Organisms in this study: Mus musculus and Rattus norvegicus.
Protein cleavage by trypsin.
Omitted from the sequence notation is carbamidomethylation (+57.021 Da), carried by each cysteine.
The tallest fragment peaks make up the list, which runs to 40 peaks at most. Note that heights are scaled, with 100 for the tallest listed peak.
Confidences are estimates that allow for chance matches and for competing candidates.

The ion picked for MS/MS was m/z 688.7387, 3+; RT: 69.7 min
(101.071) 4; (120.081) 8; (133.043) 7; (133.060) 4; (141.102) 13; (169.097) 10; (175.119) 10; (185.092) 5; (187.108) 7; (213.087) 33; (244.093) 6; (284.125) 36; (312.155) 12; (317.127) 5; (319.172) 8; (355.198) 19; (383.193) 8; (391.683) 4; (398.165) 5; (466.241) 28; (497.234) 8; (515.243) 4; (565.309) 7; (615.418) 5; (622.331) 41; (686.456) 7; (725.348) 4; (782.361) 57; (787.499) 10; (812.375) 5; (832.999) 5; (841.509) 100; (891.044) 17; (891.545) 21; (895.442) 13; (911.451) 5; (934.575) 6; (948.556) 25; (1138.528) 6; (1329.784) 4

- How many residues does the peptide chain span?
  A total of 19 residues.

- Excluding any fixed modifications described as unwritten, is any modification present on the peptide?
  No modifications to list.

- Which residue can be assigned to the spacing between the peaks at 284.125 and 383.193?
  The observed gap, 99.068, agrees with the residue mass of valine (V), 99.068.

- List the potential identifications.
  APDVPVRPGQLFTATLLLR
Match confidence: 99%

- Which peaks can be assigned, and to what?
  175.119	y1
615.418	y5
686.456	y6
787.499	y7
934.575	y8
1329.784	y12
841.509	y15^2
891.044	y16^2
948.556	y17^2
169.097	b2
284.125	b3
383.193	b4
832.999	y15-NH3^2
141.102	a2
355.198	a4
185.092	internal-PD-CO
213.087	internal-PD
312.155	internal-PDV
101.071	Imm-Q
120.081	Imm-F
891.545	y16^2+i

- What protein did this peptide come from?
  Transmembrane protein 132A (Tmem132a, Q80WF4, Rattus norvegicus), residues 256 to 274 (not unique: other genes encoding it, 1).

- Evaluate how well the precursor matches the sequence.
  Since the calculated m/z is 688.7370, the error works out to +2.5 ppm.

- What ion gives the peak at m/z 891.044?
  m/z 891.044 represents y16^2, namely the last 16 residues (VPVRPGQLFTATLLLR), charge 2+.

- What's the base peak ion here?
  For m/z 841.509, the assignment is y15^2: the last 15 residues (PVRPGQLFTATLLLR), charge 2+.